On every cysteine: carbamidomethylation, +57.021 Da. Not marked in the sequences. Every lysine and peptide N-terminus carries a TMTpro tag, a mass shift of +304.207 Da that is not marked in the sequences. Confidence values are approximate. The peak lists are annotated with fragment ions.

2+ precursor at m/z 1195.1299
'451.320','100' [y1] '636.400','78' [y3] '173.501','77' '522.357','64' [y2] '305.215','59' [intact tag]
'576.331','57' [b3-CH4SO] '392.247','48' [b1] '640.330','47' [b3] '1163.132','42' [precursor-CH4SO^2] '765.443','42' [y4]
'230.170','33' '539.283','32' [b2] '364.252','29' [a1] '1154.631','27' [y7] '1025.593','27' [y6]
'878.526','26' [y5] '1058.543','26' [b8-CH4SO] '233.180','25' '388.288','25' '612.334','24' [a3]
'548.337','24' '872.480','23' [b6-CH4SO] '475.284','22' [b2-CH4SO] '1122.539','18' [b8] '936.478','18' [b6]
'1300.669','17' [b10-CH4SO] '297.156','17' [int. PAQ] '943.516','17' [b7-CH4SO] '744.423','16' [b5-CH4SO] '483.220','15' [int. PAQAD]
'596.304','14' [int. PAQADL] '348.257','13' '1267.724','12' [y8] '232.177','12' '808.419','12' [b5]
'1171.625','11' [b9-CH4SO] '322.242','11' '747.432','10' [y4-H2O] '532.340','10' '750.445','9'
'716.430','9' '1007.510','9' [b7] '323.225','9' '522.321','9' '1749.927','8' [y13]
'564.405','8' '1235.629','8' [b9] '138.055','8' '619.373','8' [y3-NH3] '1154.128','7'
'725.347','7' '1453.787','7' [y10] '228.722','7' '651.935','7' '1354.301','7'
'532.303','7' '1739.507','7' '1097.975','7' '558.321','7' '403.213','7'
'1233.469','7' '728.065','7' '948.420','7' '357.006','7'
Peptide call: SM[Oxidation]TPAQADLEFLENAK (0.99)
PTMs: oxidation on M2; Calculated mass: 2388.2492 Da; Intensity explained: 72%; Bond coverage: 14 of 15; Protein: Protein 4.1 (Epb41, A6ISR5); Stretches of unproven order: P4-A5

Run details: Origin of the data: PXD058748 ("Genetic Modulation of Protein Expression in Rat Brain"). The biological source of the sample is Rattus norvegicus. The sample: material: whole brain. Peptides were produced with trypsin as the protease. Acquisition details: instrument Orbitrap Fusion, fragmentation HCD.